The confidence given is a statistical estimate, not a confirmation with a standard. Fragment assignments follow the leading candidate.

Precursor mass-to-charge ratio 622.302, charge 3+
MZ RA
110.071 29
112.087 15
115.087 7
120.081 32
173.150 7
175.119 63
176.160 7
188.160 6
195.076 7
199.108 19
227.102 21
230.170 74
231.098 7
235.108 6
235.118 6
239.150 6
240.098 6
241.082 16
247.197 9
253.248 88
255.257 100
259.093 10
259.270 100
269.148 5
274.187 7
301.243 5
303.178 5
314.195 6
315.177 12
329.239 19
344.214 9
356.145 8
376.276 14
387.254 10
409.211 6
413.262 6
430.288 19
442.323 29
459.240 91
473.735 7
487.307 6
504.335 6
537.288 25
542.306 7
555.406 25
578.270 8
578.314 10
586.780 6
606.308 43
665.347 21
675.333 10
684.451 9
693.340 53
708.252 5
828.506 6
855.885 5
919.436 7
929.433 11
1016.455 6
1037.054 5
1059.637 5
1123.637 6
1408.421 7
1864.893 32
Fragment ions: 459.240 is b2 | 230.170 is cleaved tag | 175.119 is y1 | 693.340 is b4 | 606.308 is b3 | 1864.893 is parent | 120.081 is immonium F | 665.347 is a4 | 430.288 is y3 | 112.087 is immonium R-NH3 | 929.433 is y7-NH3 | 675.333 is b4-H2O | 578.314 is a3 | 344.214 is b1 | 578.270 is y9-NH3^2 | 356.145 is internal-PEE | 919.436 is b6 | 473.735 is y7^2 | 542.306 is y4-NH3 | 413.262 is y3-NH3 | 586.780 is y9^2 | 314.195 is y2-NH3 | 409.211 is y6^2
Putative peptide: (tmt)-NDFSPEEEEEVRR
Conf.: almost certain, 99%
Theoretical neutral mass: 1863.8802 Da
Share of listed intensity explained: 45%
Bond coverage: 8 of 12
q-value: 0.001
From protein: SKP1-like protein (KIW84_024450, A0A9D4YHQ6)
Position in protein: 136-148
Residues the ladder does not order: P5-E6, V11-R12

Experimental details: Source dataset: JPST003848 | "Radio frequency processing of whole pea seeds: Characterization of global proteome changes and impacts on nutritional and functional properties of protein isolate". Source species: Lathyrus oleraceus subsp. oleraceus. Recorded for this sample: material: seed protein isolate. Digestion protease: trypsin. Spectrometer: Q Exactive.